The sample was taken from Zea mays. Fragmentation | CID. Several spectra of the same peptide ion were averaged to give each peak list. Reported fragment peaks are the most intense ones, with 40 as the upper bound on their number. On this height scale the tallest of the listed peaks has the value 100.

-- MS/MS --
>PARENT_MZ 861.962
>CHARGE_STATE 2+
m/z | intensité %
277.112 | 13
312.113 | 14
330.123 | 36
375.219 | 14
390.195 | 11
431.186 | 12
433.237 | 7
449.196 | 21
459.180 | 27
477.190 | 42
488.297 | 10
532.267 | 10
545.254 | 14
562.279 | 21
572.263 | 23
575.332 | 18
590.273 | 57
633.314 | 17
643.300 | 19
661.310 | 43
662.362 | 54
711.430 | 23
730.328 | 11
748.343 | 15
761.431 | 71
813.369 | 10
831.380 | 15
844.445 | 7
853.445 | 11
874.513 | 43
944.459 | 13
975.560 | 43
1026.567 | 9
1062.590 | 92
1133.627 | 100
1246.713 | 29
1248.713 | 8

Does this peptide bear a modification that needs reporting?
The answer is no.

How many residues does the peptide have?
16 amino acid residues.

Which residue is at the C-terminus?
K (lysine).

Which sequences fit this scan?
EAEFLASTIVSSLVEK 0.99

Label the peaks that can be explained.
1133.627 = y11, 1062.590 = y10, 761.431 = y7, 590.273 = b5, 662.362 = y6, 874.513 = y8, 661.310 = b6, 975.560 = y9, 477.190 = b4, 330.123 = b3, 1246.713 = y12, 459.180 = b4-H2O, 572.263 = b5-H2O, 562.279 = a5, 449.196 = a4, 643.300 = b6-H2O, 575.332 = y5, 633.314 = a6, 831.380 = b8-H2O, 748.343 = b7, 312.113 = b3-H2O, 375.219 = y3, 277.112 = int(EF), 944.459 = b9-H2O, 730.328 = b7-H2O, 390.195 = int(EFL), 853.445 = parent-NH3 2+, 488.297 = y4

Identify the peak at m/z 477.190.
The ion observed at m/z 477.190 is b4. It represents the first 4 residues (EAEF), charge 1+.